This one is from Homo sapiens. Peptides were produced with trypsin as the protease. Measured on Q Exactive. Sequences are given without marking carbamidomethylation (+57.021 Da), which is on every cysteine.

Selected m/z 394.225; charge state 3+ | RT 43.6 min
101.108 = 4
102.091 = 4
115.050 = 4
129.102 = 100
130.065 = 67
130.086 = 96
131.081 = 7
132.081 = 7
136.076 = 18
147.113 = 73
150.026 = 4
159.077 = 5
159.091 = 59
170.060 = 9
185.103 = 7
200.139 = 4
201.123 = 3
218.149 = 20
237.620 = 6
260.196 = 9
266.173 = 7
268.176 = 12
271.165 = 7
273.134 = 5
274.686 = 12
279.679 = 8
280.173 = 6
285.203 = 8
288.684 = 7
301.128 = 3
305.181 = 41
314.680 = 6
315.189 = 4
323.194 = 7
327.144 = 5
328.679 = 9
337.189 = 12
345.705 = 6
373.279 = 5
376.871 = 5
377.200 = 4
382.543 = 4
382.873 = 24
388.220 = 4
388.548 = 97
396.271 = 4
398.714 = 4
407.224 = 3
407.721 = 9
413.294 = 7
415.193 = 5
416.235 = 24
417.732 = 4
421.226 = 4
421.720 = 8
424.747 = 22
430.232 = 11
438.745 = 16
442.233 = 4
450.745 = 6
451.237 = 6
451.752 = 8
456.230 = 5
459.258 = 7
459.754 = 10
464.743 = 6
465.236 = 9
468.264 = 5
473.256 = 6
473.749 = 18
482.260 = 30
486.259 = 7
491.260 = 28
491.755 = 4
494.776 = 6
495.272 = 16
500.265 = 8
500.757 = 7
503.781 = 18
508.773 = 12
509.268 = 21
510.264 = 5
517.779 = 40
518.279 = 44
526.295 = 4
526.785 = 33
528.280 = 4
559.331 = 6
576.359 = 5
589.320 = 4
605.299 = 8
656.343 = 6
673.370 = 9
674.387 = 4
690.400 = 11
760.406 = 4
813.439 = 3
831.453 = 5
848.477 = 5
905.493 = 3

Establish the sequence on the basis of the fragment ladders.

The precursor ion at m/z 394.225 carries charge 3+, so its neutral mass is 1179.653 Da.

y series read C-terminus first; origin at water plus a proton (19.018):
y1 147.113: +128.095 = K
y2 218.149: +71.036 = A
y3 305.181: +87.032 = S
y4 491.260: +186.079 = W
y5 605.299: +114.039 = N
The gap from the last y ion to the whole peptide (MH+) is 575.36, which corresponds to an unresolved gap

b series, N-terminal end first, starting from the mass of a proton (1.007):
b2 285.203: +284.196 = perhaps K + R (order unknown)
b3 413.294: +128.091 = K
b4 576.359: +163.065 = Y
b5 690.400: +114.041 = N

Putting the steps together: <gap 284.196>KYNWSAK. This is not a full sequence.

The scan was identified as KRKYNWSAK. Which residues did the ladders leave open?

KR accounts for the 284.196 gap (calc. 284.196).
Whole peptide: calculated 1179.651 Da, measured 1179.653.

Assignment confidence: 0.99
Annotation: 101.108 is a1 | 129.102 is y1-H2O | 130.086 is y1-NH3 | 131.081 is SA-CO internal | 136.076 is imm Y | 147.113 is y1 | 159.077 is SA internal | 159.091 is imm W | 200.139 is y2-H2O | 201.123 is y2-NH3 | 218.149 is y2 | 237.620 is y4-NH3(2+) | 268.176 is b2-NH3 | 273.134 is NW-CO internal | 279.679 is b4-H2O(2+) | 280.173 is b4-NH3(2+) | 285.203 is b2 | 288.684 is b4(2+) | 301.128 is NW internal | 305.181 is y3 | 337.189 is b5-NH3(2+) | 345.705 is b5(2+) | 388.220 is parent-H2O(3+) | 388.548 is parent-NH3(3+) | 396.271 is b3-NH3 | 413.294 is b3 | 430.232 is b6-NH3(2+) | 438.745 is b6(2+) | 473.749 is b7-NH3(2+) | 482.260 is b7(2+) | 491.260 is y4 | 508.773 is b8-H2O(2+) | 509.268 is b8-NH3(2+) | 517.779 is b8(2+) | 518.279 is b8(2+) iso1 | 526.785 is y8(2+) | 559.331 is b4-NH3 | 576.359 is b4 | 605.299 is y5 | 673.370 is b5-NH3 | 690.400 is b5